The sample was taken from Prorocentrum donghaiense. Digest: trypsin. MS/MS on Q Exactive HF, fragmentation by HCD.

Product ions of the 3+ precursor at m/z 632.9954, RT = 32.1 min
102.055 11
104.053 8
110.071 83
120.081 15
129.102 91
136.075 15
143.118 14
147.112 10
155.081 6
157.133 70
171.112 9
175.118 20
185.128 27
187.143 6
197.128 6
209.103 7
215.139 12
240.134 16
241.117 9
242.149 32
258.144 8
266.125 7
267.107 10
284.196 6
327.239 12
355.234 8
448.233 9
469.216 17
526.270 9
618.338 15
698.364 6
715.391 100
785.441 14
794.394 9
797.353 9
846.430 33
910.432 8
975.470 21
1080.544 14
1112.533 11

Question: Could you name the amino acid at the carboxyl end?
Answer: That is arginine (R).

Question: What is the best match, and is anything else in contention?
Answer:
#1 KELTLAEHEMPGLMAAR, secure, 99%

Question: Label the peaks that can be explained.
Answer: Imm-E at 102.055; Imm-M at 104.053; Imm-H at 110.071; GL-CO internal at 143.118; PG internal at 155.081; LA-CO internal at 157.133; GL internal at 171.112; y1 at 175.118; LA internal at 185.128; LT-CO internal at 187.143; LT-H2O internal at 197.128; LT internal at 215.139; b2-H2O at 240.134; b2-NH3 at 241.117; b2 at 258.144; EH internal at 267.107; y4 at 448.233; b9 2+ at 526.270; y6 at 618.338; y7-NH3 at 698.364; y7 at 715.391; b7 at 785.441; y8 at 846.430; y9 at 975.470; y10 at 1112.533